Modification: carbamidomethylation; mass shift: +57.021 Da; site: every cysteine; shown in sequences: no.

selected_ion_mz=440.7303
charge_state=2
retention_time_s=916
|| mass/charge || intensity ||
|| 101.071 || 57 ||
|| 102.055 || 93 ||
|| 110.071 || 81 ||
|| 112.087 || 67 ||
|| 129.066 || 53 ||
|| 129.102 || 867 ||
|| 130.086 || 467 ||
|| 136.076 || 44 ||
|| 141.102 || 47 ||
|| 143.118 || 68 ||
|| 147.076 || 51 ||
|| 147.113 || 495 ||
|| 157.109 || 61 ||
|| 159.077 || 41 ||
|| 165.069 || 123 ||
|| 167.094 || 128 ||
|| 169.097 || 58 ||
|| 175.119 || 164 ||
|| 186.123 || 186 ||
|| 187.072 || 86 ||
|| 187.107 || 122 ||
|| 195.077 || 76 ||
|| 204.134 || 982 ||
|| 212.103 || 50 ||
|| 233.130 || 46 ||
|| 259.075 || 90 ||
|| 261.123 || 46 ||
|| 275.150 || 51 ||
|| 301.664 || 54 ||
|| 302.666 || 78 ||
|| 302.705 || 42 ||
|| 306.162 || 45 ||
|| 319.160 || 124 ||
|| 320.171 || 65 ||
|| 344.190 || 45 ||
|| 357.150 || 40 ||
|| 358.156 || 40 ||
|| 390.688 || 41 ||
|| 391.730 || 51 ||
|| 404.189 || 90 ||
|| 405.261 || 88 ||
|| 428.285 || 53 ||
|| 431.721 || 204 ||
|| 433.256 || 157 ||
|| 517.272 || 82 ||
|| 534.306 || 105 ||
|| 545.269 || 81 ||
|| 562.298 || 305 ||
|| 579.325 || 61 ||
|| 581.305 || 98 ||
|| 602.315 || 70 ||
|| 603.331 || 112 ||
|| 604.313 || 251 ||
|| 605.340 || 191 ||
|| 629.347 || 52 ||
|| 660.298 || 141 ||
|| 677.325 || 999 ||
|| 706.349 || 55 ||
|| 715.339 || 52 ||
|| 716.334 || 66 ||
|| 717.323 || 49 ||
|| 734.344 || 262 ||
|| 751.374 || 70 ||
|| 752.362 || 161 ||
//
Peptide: RYLEN(deam)GK
Confidence: 99%
Also possible: nothing close
PTMs: deamidation on N5 | Intensity explained: 66% | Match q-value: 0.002
Explained peaks: 102.055 (imm(E)), 112.087 (imm(R-NH3)), 129.102 (y1-H2O), 130.086 (y1-NH3), 136.076 (imm(Y)), 147.113 (y1), 186.123 (y2-H2O), 187.107 (y2-NH3), 204.134 (y2), 319.160 (y3), 320.171 (b2), 405.261 (a3), 431.721 (precursor-H2O++), 433.256 (b3), 534.306 (a4), 545.269 (b4-NH3), 562.298 (b4), 660.298 (b5-NH3), 677.325 (b5), 706.349 (a6), 716.334 (b6-H2O), 717.323 (b6-NH3), 734.344 (b6)

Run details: The study covers Homo sapiens and Mus musculus. SDC lysis, single-step reduction/alkylation, tryptic digestion (iST); phosphopeptides enriched with TiO2 (EasyPhos); single-run LC-MS/MS without prefractionation on Q Exactive. The sample: material: pancreatic islets. Proteolysis: trypsin. Instrument and fragmentation method: Q Exactive, HCD.